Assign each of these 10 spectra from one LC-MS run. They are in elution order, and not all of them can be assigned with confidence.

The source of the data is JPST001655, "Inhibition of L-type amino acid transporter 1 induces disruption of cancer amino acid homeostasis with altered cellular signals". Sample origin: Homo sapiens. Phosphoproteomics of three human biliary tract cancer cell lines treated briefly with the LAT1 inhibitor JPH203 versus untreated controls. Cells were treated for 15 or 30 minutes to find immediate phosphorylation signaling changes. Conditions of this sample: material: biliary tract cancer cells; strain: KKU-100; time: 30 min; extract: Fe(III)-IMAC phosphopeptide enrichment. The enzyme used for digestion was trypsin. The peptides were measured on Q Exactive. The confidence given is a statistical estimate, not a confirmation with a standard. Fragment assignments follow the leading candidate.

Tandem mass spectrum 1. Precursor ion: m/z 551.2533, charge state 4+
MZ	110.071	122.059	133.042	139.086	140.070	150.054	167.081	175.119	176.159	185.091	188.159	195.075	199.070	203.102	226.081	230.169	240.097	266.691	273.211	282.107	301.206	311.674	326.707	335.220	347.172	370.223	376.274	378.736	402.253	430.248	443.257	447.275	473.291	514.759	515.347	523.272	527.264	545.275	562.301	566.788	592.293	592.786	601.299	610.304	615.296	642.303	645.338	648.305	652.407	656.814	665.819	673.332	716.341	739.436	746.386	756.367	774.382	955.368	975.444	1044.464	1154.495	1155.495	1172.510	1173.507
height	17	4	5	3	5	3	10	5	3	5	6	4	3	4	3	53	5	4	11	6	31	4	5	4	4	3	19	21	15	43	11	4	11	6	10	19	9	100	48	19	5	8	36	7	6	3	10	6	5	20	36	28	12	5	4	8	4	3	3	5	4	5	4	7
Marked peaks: 545.275 b3, 230.169 intact tag, 430.248 b2, 665.819 y9-98^2, 601.299 y8-98^2, 301.206 b1, 673.332 b4, 378.736 y4^2, 523.272 y6^2, 376.274 y1, 566.788 y7^2, 110.071 immonium H, 402.253 a2, 716.341 y10-98^2, 443.257 y5^2, 273.211 a1, 645.338 a4, 515.347 y2-17, 527.264 b3-18, 756.367 b5-18, 514.759 y6-17^2, 133.042 immonium C(cam), 652.407 y3-17, 739.436 y4-17, 326.707 y3-17^2, 774.382 b5, 266.691 y2^2, 335.220 y3^2, 746.386 a5, 370.223 y4-17^2
Peptide: [TMT6plex]-AEDQTES[Phospho]SC[Carbamidomethyl]ESHRK[TMT6plex]
Assignment confidence: 90%
Close rivals: [TMT6plex]-AEDQTESS[Phospho]C[Carbamidomethyl]ESHRK[TMT6plex], probability 5%
The peaks do not settle the modification site.
Explained intensity: 71%
Protein's organism: Homo sapiens
Neutral mass: 2200.984 Da

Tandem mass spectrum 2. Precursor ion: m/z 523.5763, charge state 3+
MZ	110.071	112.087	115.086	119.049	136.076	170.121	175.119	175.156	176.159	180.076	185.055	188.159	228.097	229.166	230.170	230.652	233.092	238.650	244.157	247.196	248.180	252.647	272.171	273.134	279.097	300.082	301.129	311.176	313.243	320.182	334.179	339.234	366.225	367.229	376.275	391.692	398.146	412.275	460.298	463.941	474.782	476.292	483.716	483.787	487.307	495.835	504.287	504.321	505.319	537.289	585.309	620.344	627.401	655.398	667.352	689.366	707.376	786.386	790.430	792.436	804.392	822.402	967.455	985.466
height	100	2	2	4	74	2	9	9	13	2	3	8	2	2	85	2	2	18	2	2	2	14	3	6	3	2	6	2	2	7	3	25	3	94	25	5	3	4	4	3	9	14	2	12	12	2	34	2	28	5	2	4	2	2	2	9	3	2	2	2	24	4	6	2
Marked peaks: 110.071 immonium H, 367.229 b1, 230.170 intact tag, 136.076 immonium Y, 504.287 b2, 505.319 y2, 339.234 a1, 376.275 y1, 804.392 y5-98, 252.647 b2^2, 476.292 a2, 487.307 y2-18, 689.366 y4-98, 273.134 int. HY-28, 967.455 y6-98, 301.129 int. HY, 391.692 b4^2, 620.344 y3, 334.179 b3^2, 279.097 int. YD, 483.716 b6-98^2, 667.352 b3, 244.157 y2-18^2
Peptide: [TMT6plex]-HHYDS[Phospho]DEK[TMT6plex]
Assignment confidence: 99%
Close rivals: -
Explained intensity: 78%
Protein's organism: Homo sapiens
Neutral mass: 1567.707 Da

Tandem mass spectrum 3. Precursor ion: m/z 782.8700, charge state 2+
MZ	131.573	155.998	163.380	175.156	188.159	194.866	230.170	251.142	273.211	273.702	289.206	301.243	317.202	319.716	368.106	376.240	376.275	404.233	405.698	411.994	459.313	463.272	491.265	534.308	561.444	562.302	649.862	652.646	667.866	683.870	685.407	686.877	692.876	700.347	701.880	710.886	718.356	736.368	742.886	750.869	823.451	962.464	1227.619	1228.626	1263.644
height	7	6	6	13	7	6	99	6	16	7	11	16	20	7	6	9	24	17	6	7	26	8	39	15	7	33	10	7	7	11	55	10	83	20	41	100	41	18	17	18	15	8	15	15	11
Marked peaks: 230.170 intact tag, 685.407 y4-64, 718.356 b6-98, 491.265 b3, 562.302 b4, 459.313 y2-64, 376.275 y1, 317.202 b1, 750.869 precursor-64^2, 404.233 b2, 534.308 a4, 289.206 a1, 376.240 a2, 463.272 a3
Peptide: [TMT6plex]-SSSASS[Phospho]PEM[Oxidation]K[TMT6plex]
Assignment confidence: 75%
Close rivals: [TMT6plex]-SSSAS[Phospho]SPEM[Oxidation]K[TMT6plex], probability 25%
The peaks do not settle the modification site.
Protein's organism: Homo sapiens
Neutral mass: 1563.725 Da

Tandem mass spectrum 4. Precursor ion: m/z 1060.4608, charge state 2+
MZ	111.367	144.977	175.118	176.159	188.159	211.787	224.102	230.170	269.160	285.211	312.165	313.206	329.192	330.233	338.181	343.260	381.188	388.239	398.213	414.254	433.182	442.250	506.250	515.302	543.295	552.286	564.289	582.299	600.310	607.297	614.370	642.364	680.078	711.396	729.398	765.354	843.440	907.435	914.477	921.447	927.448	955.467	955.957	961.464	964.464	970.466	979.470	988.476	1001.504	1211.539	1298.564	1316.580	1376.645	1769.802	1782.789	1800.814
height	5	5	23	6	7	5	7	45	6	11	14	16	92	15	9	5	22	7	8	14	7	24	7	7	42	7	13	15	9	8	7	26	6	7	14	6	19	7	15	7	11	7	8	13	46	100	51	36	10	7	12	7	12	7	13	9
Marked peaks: 329.192 y3, 230.170 intact tag, 543.295 b3-64, 642.364 b4-64, 442.250 b2-64, 175.118 y1, 843.440 b6-64, 914.477 b7-64, 582.299 y6-98, 729.398 b5-64, 312.165 y3-17, 1376.645 b12-64, 1001.504 b8-64, 398.213 y4-98, 607.297 b3, 907.435 b6, 1316.580 y14-98, 506.250 b2
Peptide: [TMT6plex]-M[Oxidation]ETVSNASSSSNPSS[Phospho]PGR
Assignment confidence: 60%
Close rivals: [TMT6plex]-M[Oxidation]ETVSNAS[Phospho]SSSNPSSPGR, probability 10%; [TMT6plex]-M[Oxidation]ETVSNASS[Phospho]SSNPSSPGR, probability 5%; [TMT6plex]-M[Oxidation]ETVSNASSSS[Phospho]NPSSPGR, probability 5%
The peaks do not settle the modification site.
Neutral mass: 2118.907 Da

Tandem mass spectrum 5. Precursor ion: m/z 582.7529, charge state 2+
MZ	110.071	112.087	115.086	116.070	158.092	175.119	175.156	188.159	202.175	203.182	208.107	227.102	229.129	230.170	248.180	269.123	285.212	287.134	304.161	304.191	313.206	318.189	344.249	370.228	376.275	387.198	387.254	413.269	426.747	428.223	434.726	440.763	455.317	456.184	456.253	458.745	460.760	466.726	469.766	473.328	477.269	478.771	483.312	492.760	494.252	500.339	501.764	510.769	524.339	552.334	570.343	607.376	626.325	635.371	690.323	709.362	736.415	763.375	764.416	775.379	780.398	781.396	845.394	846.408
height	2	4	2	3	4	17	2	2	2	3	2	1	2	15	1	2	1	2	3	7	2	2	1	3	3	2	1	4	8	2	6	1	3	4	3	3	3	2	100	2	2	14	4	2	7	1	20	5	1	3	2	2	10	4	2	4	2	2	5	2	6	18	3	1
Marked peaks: 175.119 y1, 230.170 intact tag, 112.087 immonium R-17, 483.312 b3-64, 158.092 y1-17, 370.228 b2-64, 304.161 y2, 287.134 y2-17, 387.198 y3-64, 763.375 b5-98, 690.323 y6-98
Peptide: [TMT6plex]-M[Oxidation]GLS[Phospho]M[Oxidation]ER
Assignment confidence: 90%
Close rivals: -
Explained intensity: 16%
Protein's organism: Homo sapiens
Neutral mass: 1163.491 Da

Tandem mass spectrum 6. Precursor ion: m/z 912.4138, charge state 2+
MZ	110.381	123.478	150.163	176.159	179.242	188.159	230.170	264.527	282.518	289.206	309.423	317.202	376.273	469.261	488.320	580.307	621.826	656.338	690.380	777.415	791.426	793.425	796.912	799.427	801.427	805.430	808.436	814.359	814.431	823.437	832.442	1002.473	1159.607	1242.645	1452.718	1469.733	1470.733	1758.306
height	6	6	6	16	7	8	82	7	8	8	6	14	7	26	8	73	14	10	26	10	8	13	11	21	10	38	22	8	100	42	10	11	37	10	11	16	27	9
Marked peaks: 230.170 intact tag, 580.307 y8^2, 1159.607 y8, 690.380 y4, 621.826 y9-98^2, 317.202 b1, 1242.645 y9-98, 777.415 y5, 289.206 a1, 376.273 y1
Peptide: [TMT6plex]-SS[Phospho]T[Phospho]PRESPC[Carbamidomethyl]GK[TMT6plex]
Assignment confidence: 95%
Close rivals: -
Explained intensity: 38%
Neutral mass: 1822.813 Da

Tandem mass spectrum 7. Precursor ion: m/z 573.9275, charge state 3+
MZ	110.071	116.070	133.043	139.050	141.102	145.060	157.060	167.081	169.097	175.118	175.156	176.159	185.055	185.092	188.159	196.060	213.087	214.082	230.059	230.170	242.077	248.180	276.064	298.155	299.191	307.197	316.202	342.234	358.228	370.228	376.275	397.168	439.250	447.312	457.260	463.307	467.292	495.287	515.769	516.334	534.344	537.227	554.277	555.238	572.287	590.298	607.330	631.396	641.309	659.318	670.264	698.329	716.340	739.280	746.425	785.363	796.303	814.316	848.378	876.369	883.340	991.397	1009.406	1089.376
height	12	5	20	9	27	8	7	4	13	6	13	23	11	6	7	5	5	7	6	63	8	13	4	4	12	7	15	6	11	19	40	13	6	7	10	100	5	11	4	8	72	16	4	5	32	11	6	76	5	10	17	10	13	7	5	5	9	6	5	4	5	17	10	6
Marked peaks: 463.307 y2, 631.396 y4, 534.344 y3, 230.170 intact tag, 376.275 y1, 572.287 b4-98, 141.102 int. PA-28, 133.043 immonium C(cam), 370.228 b2-98, 670.264 b4, 991.397 b8-98, 537.227 b3-18, 316.202 y4^2, 169.097 int. PA, 716.340 b6-98, 397.168 b1, 659.318 b5-98, 457.260 b3-98, 796.303 b6-18, 145.060 int. SG, 516.334 y3-18, 307.197 y4-18^2, 739.280 b5-18, 185.092 int. DP-28, 1089.376 b8, 814.316 b6, 746.425 y5, 555.238 b3, 213.087 int. DP, 276.064 int. C[Carbamidomethyl]D, 876.369 b7-98
Peptide: [TMT6plex]-S[Phospho]ASDSGC[Carbamidomethyl]DPASK[TMT6plex]
Assignment confidence: 99%
Close rivals: -
Explained intensity: 71%
Protein's organism: Homo sapiens
Neutral mass: 1718.761 Da

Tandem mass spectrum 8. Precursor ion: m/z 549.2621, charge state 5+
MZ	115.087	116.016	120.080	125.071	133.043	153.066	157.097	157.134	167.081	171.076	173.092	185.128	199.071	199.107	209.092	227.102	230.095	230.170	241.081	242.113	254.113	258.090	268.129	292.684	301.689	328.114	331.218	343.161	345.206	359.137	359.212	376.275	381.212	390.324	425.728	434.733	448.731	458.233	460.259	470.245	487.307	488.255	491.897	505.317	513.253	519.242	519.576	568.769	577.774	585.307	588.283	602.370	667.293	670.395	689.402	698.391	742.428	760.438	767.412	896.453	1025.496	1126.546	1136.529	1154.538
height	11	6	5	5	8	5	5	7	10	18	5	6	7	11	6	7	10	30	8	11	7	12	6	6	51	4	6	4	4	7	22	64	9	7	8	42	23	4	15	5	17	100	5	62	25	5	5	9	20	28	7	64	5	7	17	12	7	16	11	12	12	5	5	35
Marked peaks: 488.255 b2, 376.275 y1, 602.370 y3, 505.317 y2, 301.689 y3^2, 1154.538 b8-98, 230.170 intact tag, 585.307 b3, 359.212 b1, 487.307 y2-18, 689.402 y4, 760.438 y5, 460.259 a2, 1025.496 b7-98, 698.391 b4, 258.090 int. PC[Carbamidomethyl], 896.453 b6-98, 199.107 int. EP-28, 767.412 b5-98, 230.095 int. PC[Carbamidomethyl]-28, 133.043 immonium C(cam), 157.134 int. AI-28, 670.395 a4, 359.137 int. PC[Carbamidomethyl]T, 227.102 int. EP, 742.428 y5-18, 331.218 a1, 185.128 int. AI, 292.684 y3-18^2, 209.092 int. EP-18, 470.245 b2-18, 173.092 int. TA, 345.206 y4^2
Peptide: [TMT6plex]-EEPLS[Phospho]EEEPC[Carbamidomethyl]TSTAIASPEK[TMT6plex]
Assignment confidence: 99%
Close rivals: -
Explained intensity: 70%
Protein's organism: Homo sapiens
Neutral mass: 2741.274 Da

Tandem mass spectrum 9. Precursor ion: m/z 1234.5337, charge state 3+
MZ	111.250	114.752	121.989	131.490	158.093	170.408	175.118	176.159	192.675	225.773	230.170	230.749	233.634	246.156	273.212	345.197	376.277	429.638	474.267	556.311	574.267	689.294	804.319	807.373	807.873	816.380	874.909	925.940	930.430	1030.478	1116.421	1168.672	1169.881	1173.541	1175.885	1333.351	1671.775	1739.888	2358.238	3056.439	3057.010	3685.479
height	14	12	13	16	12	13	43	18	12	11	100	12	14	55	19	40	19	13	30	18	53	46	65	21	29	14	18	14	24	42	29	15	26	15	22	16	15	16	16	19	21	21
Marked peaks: 230.170 intact tag, 804.319 b5, 246.156 y2, 574.267 b3, 689.294 b4, 175.118 y1, 1030.478 y9, 345.197 b1, 474.267 y4, 1116.421 b8-98, 816.380 b11-98^2, 158.093 y1-17
Peptide: [TMT6plex]-DNDDDQS[Phospho]DK[TMT6plex]GTYT[Phospho]IELENPNSEEVEAR
Assignment confidence: 35%
Close rivals: [TMT6plex]-DNDDDQS[Phospho]DK[TMT6plex]GTY[Phospho]TIELENPNSEEVEAR, probability 30%; [TMT6plex]-DNDDDQSDK[TMT6plex]GT[Phospho]Y[Phospho]TIELENPNSEEVEAR, probability 10%; [TMT6plex]-DNDDDQSDK[TMT6plex]GT[Phospho]YT[Phospho]IELENPNSEEVEAR, probability 5%
The peaks do not settle the modification site.
Neutral mass: 3700.579 Da

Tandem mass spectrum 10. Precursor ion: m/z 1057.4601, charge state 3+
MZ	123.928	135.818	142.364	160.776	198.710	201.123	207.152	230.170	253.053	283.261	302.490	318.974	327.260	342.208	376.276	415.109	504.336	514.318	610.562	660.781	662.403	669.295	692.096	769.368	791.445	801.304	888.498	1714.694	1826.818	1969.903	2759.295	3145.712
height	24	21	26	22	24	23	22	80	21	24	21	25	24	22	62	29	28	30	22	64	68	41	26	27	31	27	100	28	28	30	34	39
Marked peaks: 888.498 y6, 230.170 intact tag, 662.403 y4, 376.276 y1, 791.445 y5, 514.318 b3, 504.336 y2
Peptide: [TMT6plex]-GLNTS[Phospho]QESDDDILDESSS[Phospho]PEGTQK[TMT6plex]
Assignment confidence: 20%
Close rivals: [TMT6plex]-GLNT[Phospho]SQESDDDILDESSS[Phospho]PEGTQK[TMT6plex], probability 15%; [TMT6plex]-GLNTSQES[Phospho]DDDILDESSS[Phospho]PEGTQK[TMT6plex], probability 10%; [TMT6plex]-GLNTS[Phospho]QES[Phospho]DDDILDESSSPEGTQK[TMT6plex], probability 5%
The peaks do not settle the modification site.
Neutral mass: 3169.358 Da